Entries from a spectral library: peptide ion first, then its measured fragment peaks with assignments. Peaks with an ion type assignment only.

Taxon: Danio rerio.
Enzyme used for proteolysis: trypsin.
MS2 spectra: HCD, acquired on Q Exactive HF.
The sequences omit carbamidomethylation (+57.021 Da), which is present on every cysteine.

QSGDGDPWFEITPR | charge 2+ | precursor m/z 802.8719
120.081 25 F immonium
159.092 12 W immonium
175.119 11 y1
188.105 8 a2
199.071 12 b2-NH3
230.077 8 int. GDG
272.171 20 y2
371.120 10 b4-NH3
373.219 20 y3
486.308 8 y4
523.276 22 y8^2+
542.184 36 b6-H2O
543.170 11 b6-NH3
615.345 20 y5
762.414 33 y6
793.865 27 precursor-H2O^2+
948.494 13 y7
1045.554 100 y8
Probability correct: 99%

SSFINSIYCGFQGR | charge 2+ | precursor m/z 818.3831
120.081 75 F immonium
136.077 4 Y immonium
157.061 3 b2-H2O
175.072 4 b2
175.120 6 y1
202.083 5 int. NS
228.134 5 int. IN
232.141 12 y2
233.166 13 int. FI-CO
235.108 3 int. SF
261.159 6 int. FI
297.156 6 int. INS-H2O
304.130 59 b3-H2O
315.167 6 int. INS
322.140 34 b3
360.200 10 y3
375.205 5 int. FIN
435.225 8 b4
462.236 3 int. SFIN
507.268 4 y4
549.268 3 b5
564.291 19 y5
618.288 5 b6-H2O
619.278 4 b6-NH3
636.299 4 b6
724.321 33 y6
870.365 3 y7-NH3
887.385 100 y7
1000.469 31 y8
1069.494 3 y9-H2O
1087.501 46 y9
1183.536 4 y10-H2O
1184.519 16 y10-NH3
1201.544 78 y10
1297.609 4 y11-NH3
1314.630 13 y11
Probability correct: 99%

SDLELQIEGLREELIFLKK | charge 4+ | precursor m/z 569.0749
120.081 81 F immonium
129.103 83 y1-H2O
147.113 23 y1
175.072 18 a2
203.066 38 b2
215.139 47 int. LE-CO
242.150 18 int. LQ
243.134 45 int. LE
275.208 19 y2
316.151 19 b3
353.183 19 int. ELQ-H2O
371.196 13 int. ELQ
445.194 23 b4
535.362 21 y4
673.415 61 y11^2+
686.346 14 b6
737.932 64 y12^2+
794.475 100 y13^2+
858.502 42 y14^2+
915.049 36 y15^2+
Probability correct: 99%

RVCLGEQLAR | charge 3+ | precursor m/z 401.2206
158.093 16 y1-NH3
175.119 100 y1
246.156 16 y2
359.242 13 y3
416.208 33 b3
470.275 7 y4-NH3
487.302 20 y4
501.300 9 a4
529.299 8 b4
586.320 20 b5
616.345 9 y5
673.364 12 y6
715.356 10 b6
Probability correct: 85%
Lower-ranked matches: RVCLGEQIAR (15%)